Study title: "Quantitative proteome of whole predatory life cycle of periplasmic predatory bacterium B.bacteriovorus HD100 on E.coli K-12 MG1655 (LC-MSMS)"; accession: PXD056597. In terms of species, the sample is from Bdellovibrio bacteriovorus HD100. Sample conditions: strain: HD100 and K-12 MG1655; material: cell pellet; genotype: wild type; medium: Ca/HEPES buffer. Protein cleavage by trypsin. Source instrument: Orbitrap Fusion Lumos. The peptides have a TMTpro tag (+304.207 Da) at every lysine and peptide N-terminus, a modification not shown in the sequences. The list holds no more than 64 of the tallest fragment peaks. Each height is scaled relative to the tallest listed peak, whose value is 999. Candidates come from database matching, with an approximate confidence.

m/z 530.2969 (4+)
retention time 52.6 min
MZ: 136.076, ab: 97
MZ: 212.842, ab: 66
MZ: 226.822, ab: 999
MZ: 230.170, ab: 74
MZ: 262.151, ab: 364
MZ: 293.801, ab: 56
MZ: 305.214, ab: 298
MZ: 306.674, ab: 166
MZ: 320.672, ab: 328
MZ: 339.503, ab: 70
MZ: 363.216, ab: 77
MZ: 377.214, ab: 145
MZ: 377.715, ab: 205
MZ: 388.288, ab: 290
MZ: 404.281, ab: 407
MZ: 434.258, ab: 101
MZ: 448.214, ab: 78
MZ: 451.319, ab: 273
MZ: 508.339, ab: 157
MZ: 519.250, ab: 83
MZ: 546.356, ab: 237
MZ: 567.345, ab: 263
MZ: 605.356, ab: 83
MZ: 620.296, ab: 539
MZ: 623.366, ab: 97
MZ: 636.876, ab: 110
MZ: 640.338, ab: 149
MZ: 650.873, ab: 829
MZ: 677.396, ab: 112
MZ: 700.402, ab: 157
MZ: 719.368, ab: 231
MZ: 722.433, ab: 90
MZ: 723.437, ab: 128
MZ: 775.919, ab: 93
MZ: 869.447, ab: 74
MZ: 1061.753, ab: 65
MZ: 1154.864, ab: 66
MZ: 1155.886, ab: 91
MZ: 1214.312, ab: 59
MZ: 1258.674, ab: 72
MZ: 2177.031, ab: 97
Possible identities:
1) VYEGDKVVTAADSR (99%)
Mass error: -1.4 ppm; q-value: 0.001; Precursor neutral mass: 2117.158 Da; Order not shown by the fragments: E3-K6, A11-D12, S13-R14
Fragment annotation:
Y immonium: 136.076
y2: 262.151
cleaved tag: 305.214
b1: 404.281
y4: 448.214
y5: 519.250
b2: 567.345
internal GDK: 605.356
y6: 620.296
b6++: 650.873
b7++: 700.402
y7: 719.368